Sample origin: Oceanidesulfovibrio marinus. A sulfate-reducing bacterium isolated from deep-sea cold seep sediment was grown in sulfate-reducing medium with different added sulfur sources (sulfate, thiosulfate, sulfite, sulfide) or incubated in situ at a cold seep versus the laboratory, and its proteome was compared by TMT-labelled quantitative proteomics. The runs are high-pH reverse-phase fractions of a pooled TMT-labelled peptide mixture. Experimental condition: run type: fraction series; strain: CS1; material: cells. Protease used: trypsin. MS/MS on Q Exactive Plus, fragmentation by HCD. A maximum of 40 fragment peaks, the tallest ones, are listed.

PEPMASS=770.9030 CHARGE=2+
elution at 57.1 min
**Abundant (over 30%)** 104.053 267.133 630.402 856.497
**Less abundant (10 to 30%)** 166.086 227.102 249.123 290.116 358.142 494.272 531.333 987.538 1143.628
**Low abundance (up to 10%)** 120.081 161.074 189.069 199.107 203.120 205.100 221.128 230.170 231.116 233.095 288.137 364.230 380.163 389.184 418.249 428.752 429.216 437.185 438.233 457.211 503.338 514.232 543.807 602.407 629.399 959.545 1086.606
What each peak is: 166.09 is y1 +F, 267.13 is y2 +T, 418.25 is b2 +(+229.16)-ST, 531.33 is b3 +I, 630.40 is b4 +V, 856.50 is b6 +PE, 987.54 is b7 +M, 1086.61 is b8 +V, 1143.63 is b9 +G, 249.12 is y2-H2O, 380.16 is y3-H2O, 437.19 is y4-H2O, 503.34 is a3, 602.41 is a4, 959.55 is a7, 161.07 is int GM-CO, 189.07 is int GM, 199.11 is int PE-CO, 203.12 is int MV-CO, 205.10 is int MT-CO, 227.10 is int PE, 231.12 is int MV, 233.10 is int MT, 288.14 is int MVG, 290.12 is int GMT, 358.14 is int PEM, 389.18 is int VGMT, 457.21 is int VPEM, 514.23 is int PEMVG, 104.05 is M immonium, 120.08 is F immonium, 230.17 is cleaved tag
Possible sequences:
1) (+229.16)-STIVPEMVGMTF, near certain, 99%
PTMs: a TMT 6/10/11-plex tag on the N-terminus; Calculated monoisotopic mass: 1539.7880 Da; Matched intensity: 92%; Bond coverage: 9 of 11; Species: Oceanidesulfovibrio marinus; Residues the ladder does not order: S1-T2, P5-E6